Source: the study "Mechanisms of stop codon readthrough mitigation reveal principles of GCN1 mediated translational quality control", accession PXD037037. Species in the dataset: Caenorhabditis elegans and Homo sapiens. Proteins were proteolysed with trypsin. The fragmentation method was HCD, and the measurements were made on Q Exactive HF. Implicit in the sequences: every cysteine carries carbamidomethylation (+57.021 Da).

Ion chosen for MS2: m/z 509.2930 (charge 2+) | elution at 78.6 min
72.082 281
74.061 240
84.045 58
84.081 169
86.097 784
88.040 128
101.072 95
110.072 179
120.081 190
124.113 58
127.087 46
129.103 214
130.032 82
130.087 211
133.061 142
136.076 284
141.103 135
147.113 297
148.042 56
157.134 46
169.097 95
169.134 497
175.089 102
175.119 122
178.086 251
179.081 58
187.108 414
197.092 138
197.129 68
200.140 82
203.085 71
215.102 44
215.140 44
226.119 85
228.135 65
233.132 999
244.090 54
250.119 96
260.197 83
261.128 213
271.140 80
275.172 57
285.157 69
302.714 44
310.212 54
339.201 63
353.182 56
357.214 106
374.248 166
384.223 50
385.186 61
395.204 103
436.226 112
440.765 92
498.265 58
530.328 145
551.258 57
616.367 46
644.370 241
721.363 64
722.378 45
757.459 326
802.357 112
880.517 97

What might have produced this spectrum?
M[+15.9949]ILNGVNLK
How sure: almost certain

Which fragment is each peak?
* 233.132 = a2
* 86.097 = immonium L/I
* 757.459 = y7
* 147.113 = y1
* 72.082 = immonium V
* 644.370 = y6
* 129.103 = y1-H2O
* 261.128 = b2
* 130.087 = y1-NH3
* 84.081 = immonium K-NH3
* 530.328 = y5
* 357.214 = y3-NH3
* 260.197 = y2
* 271.140 = NGV internal
* 285.157 = LNG internal
* 197.129 = b2-CH4SO
* 385.186 = NGVN internal
* 310.212 = b3-CH4SO
* 384.223 = LNGV internal

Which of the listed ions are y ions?
y1, y2, y5, y6 and y7.